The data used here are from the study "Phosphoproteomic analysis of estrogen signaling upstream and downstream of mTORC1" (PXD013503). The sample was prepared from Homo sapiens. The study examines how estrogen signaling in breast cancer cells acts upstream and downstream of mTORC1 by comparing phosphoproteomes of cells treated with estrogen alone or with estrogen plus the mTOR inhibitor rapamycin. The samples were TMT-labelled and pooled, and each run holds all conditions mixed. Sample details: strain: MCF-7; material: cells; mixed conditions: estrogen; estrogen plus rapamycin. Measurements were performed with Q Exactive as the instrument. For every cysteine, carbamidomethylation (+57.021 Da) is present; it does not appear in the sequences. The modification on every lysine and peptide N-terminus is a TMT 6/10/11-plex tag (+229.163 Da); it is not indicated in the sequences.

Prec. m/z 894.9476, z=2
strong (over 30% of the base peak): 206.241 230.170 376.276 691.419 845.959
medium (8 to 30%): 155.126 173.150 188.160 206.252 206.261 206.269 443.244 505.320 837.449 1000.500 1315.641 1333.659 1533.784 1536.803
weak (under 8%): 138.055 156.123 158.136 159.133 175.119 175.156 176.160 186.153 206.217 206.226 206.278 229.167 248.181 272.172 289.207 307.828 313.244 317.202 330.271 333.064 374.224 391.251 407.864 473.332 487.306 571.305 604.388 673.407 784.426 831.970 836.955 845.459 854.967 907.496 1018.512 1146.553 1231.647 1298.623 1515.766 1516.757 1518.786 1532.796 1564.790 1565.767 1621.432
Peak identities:
mz,ion
376.28,y1 +K
505.32,y2 +E
604.39,y3 +V
691.42,y4 +S
907.50,y6 +TD
317.20,b1 +S
374.22,b2 +G
487.31,y2-H2O
673.41,y4-H2O
1231.65,y9-NH3
443.24,b3-H3PO4
571.31,b4-H3PO4
784.43,b6-H3PO4
1000.50,b8-H3PO4
1315.64,b11-H3PO4
289.21,a1
845.96,prec-H3PO4++
230.17,whole tag
Candidate peptides:
  SGS(ph)QGRTDSVEK (confident)
PTMs: phosphorylation on S3; Precursor error: -0.8 ppm; Species: Homo sapiens